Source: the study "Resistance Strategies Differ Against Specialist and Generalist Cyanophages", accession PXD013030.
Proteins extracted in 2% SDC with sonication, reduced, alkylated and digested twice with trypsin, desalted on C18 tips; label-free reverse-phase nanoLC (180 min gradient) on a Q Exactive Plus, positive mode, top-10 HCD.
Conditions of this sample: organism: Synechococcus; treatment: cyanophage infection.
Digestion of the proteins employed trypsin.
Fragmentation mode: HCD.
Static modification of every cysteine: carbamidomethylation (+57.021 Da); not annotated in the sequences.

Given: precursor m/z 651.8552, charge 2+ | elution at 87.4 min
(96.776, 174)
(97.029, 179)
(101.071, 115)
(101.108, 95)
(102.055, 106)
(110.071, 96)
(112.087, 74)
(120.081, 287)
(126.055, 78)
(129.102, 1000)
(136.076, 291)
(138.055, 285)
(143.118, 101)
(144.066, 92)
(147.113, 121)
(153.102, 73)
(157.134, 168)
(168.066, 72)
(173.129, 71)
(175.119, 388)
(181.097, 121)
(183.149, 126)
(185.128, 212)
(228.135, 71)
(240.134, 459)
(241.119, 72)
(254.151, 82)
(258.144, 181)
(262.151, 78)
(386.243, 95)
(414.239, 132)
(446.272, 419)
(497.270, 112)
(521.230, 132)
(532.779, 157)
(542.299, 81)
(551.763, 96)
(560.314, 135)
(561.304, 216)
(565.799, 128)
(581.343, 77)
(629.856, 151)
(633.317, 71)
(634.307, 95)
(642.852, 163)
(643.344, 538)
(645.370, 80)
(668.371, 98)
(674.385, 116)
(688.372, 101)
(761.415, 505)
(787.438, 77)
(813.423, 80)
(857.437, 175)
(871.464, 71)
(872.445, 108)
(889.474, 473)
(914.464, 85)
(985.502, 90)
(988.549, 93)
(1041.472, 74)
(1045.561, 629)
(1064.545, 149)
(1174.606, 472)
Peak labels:
y1 +R 175.119
y2 +S 262.151
y4 +AL 446.272
y5 +D 561.304
y6 +I 674.385
y7 +S 761.415
y8 +Q 889.474
y9 +V 988.549
y10 +G 1045.561
y11 +E 1174.606
b2 +KE 258.144
b4 +GV 414.239
b5 +Q 542.299
b8 +SID 857.437
y8-H2O 871.464
y8-NH3 872.445
b2-H2O 240.134
b2-NH3 241.119
a1 101.108
a4 386.243
precursor-H2O 2+ 642.852
precursor-NH3 2+ 643.344
internal AL-CO 157.134
internal AL 185.128
internal VQ 228.135
imm(Q) 101.071
imm(E) 102.055
imm(R-NH3) 112.087
What it could be:
1) KEGVQSIDALSR (almost certain, 99%)
Elemental formula: C54H95N17O20 | Explained intensity: 55% | Bonds covered: 10 of 11 | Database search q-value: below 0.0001 | Neutral mass: 1301.696 Da | Order not shown by the fragments: A9-L10